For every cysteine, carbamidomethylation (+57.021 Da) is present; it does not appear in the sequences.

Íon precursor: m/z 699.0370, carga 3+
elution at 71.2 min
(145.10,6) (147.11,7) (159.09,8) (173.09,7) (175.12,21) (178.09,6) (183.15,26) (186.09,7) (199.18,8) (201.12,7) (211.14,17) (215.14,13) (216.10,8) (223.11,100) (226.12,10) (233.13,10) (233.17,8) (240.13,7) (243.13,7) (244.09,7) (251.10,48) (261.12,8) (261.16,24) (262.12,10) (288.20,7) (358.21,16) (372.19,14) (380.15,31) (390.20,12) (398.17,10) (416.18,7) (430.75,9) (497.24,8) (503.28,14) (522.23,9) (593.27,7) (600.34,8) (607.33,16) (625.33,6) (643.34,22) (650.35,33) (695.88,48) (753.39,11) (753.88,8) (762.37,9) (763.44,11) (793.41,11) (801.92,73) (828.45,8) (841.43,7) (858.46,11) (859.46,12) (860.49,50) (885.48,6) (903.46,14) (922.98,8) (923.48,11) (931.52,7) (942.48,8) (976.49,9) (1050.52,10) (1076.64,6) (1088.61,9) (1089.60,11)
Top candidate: ATNEKVPYFNAPIFLENK
Match confidence: 0.99
Lower-ranked matches: nothing close
Modifications: none | Chemical formula: C98H147N23O28 | Theoretical neutral mass: 2094.0786 Da | Error: +5.0 ppm | Cleavages seen: 13 of 17 | Species: Dreissena polymorpha | Observed mass: 2094.089 Da
Peak annotations:
y1: 147.11
y2: 261.16
y3: 390.20
y4: 503.28
y5: 650.35
y6: 763.44
y7: 860.49
y7^2: 430.75
y8: 931.52
b2: 173.09
b4: 416.18
b6: 643.34
b8: 903.46
b9: 1050.52
y3-H2O: 372.19
b4-H2O: 398.17
b6-H2O: 625.33
a2: 145.10
internal PIF: 358.21
internal PYFN: 522.23
internal PYFNA: 593.27

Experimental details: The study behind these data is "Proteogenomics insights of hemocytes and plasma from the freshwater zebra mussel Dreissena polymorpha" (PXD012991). The sample was prepared from Dreissena polymorpha. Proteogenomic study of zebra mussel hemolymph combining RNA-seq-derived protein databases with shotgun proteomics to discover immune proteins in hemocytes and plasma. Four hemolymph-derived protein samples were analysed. Proteins were proteolysed with trypsin. Data were collected on Q Exactive.